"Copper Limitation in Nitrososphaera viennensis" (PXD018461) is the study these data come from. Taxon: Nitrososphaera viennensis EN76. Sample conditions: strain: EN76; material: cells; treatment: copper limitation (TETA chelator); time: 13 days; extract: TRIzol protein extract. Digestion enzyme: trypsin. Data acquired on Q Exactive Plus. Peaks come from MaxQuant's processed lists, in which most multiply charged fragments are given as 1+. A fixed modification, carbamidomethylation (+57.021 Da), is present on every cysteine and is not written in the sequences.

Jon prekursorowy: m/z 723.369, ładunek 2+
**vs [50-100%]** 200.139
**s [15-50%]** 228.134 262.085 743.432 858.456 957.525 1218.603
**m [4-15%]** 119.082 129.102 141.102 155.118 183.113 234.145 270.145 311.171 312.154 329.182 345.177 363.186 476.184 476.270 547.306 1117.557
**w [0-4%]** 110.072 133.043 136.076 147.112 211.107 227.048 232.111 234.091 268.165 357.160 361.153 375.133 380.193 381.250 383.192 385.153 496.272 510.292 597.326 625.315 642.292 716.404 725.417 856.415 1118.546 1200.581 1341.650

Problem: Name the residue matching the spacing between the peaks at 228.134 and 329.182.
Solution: For a gap of 101.048, the match is threonine (T), with residue mass 101.048.

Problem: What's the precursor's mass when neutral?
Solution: That works out to 1444.723 Da: (m/z − 1.00728) × 2.

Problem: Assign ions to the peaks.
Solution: y1 +K (147.11); y2 +S (234.15); y3 +E (363.19); y4 +L (476.27); y5 +A (547.31); y7 +PV (743.43); y8 +D (858.46); y9 +V (957.53); y10 +C (1117.56); y11 +T (1218.60); b2 +NI (228.13); b3 +T (329.18); y1-H2O (129.10); y3-H2O (345.18); y7-H2O (725.42); y11-H2O (1200.58); b2-NH3 (211.11); b3-H2O (311.17); b3-NH3 (312.15); a2 (200.14); int TC-CO (234.09); int TC (262.09); int PVA (268.17); int TCV (361.15); int CVD (375.13); int PVAL (381.25); int DPVA (383.19); int TCVD (476.18); int PVALE (510.29); int PVALES (597.33); C(cam) immonium (133.04)

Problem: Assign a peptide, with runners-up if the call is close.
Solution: NITCVDPVALESK
Probability: 99%